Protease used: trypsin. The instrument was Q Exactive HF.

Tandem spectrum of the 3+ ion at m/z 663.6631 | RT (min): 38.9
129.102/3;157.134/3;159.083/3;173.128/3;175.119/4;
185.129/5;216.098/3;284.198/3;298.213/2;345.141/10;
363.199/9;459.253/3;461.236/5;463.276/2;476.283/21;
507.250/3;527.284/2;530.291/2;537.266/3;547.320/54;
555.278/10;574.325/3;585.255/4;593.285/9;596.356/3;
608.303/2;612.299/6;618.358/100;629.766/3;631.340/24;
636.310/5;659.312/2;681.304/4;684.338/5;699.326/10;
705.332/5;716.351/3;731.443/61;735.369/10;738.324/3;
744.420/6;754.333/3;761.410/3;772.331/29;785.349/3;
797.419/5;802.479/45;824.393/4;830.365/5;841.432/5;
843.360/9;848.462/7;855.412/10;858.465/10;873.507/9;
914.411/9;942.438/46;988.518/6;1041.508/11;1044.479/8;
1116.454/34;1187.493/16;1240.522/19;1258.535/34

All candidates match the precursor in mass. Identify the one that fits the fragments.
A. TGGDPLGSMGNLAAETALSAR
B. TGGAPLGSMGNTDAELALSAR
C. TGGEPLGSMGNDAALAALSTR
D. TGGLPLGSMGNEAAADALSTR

C, i.e. TGGEPLGSMGNDAALAALSTR. Matches among the b and y ions: 3 for A, 3 for B, 16 for C and 5 for D.

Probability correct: 99%
Fragment assignments:
int AL-CO: 157.134
y1: 175.119
int AL: 185.129
b3: 216.098
b4: 345.141
y3: 363.199
y4-NH3: 459.253
y4: 476.283
a6: 527.284
y5-NH3: 530.291
b6-H2O: 537.266
y5: 547.320
b6: 555.278
b7: 612.299
y6: 618.358
b8: 699.326
y7: 731.443
y8: 802.479
b9: 830.365
b12: 1116.454
b13: 1187.493
b14-H2O: 1240.522
b14: 1258.535